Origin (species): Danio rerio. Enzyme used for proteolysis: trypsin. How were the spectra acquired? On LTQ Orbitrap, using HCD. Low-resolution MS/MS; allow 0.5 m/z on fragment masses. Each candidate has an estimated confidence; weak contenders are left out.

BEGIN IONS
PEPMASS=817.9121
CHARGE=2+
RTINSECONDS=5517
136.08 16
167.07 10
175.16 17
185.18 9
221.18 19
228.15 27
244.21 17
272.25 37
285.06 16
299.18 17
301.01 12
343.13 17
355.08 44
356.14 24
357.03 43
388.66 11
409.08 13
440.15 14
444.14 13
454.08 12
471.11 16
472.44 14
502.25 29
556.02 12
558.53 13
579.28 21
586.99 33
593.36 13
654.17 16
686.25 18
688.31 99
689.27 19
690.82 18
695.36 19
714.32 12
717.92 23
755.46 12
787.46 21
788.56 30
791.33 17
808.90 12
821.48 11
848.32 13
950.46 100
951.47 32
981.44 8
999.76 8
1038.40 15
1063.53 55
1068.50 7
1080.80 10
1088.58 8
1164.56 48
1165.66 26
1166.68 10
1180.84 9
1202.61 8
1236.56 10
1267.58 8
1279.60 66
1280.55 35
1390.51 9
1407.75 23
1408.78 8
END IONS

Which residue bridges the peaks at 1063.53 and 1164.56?
The distance between the peaks is 101.03, which fits the residue mass of threonine (T), 101.05.

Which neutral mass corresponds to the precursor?
From (m/z − 1.00728) × 2 we get 1633.810 Da.

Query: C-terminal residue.
Arginine, R.

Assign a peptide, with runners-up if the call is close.
AGVQDTIYVWTEPR
Match probability: 0.99

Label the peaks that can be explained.
136.08 [imm Y]; 175.16 [y1+]; 228.15 [b3+]; 272.25 [y2+]; 356.14 [b4+]; 471.11 [b5+]; 502.25 [y4+]; 688.31 [y5+]; 689.27 [y5+ isotope]; 787.46 [y6+]; 808.90 [precursor-H2O++]; 848.32 [b8+]; 950.46 [y7+]; 951.47 [y7+ isotope]; 1063.53 [y8+]; 1164.56 [y9+]; 1165.66 [y9+ isotope]; 1279.60 [y10+]; 1280.55 [y10+ isotope]; 1407.75 [y11+]; 1408.78 [y11+ isotope]

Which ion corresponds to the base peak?
m/z 950.46 corresponds to y7+, i.e. the last 7 residues (YVWTEPR), charge 1+.

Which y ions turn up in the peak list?
y1, y2, y4, y5, y6, y7, y8, y9, y10 and y11.

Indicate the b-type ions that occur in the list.
b3, b4, b5 and b8.

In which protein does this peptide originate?
Uncharacterized protein isoform X1 (elapor2a, A0AB32T786), residues 870 to 883.